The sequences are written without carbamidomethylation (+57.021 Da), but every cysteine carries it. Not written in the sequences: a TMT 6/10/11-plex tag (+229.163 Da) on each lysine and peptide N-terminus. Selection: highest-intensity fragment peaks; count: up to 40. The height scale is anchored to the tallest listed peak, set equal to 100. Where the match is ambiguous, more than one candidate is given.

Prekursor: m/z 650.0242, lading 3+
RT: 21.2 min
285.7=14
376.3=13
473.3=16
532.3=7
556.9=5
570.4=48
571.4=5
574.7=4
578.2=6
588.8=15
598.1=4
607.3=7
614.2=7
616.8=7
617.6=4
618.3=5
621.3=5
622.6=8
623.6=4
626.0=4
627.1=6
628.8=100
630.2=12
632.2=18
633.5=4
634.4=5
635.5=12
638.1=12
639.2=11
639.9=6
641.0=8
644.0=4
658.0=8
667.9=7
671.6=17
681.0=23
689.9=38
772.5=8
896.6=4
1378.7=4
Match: RQEM(ox)ESGITTPPK (confident, 99%)
Elemental formula: C77[13C]8H144N20[15N]2O27S
Calculated monoisotopic mass: 1947.0501 Da
Precursor mass error: +0.3 ppm
Explained intensity: 45%
Bonds covered: 6 of 12
Protein match: Neurofibromin (NF1, P21359)
Protein positions: 2556-2568
Measured neutral mass: 1947.051 Da
Annotated peaks:
| m/z | ion |
|---|---|
| 376.3 | y1 |
| 473.3 | y2 |
| 570.4 | y3 |
| 285.7 | y3++ |
| 671.6 | y4 |
| 772.5 | y5 |
| 532.3 | b7++ |
| 588.8 | b8++ |
| 1378.7 | b10 |
| 689.9 | b10++ |
| 630.2 | b9-H2O++ |
| 681.0 | b10-H2O++ |
| 644.0 | prec-H2O+++ |
| 571.4 | y3 13C |

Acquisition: The analysed material came from Homo sapiens. Conditions of this sample: run type: fraction series; strain: Jurkat; material: cells; health: T-cell acute lymphoblastic leukemia cell line; time: 4 hours; tmt channels: vehicle (DMSO) x3, ALV1 1 µM, ALV2 1 µM; fraction: 4. Digested with trypsin. The instrument in this experiment was Orbitrap Fusion Lumos; ions were fragmented by CID. Expect fragment mass errors of up to 0.5 m/z.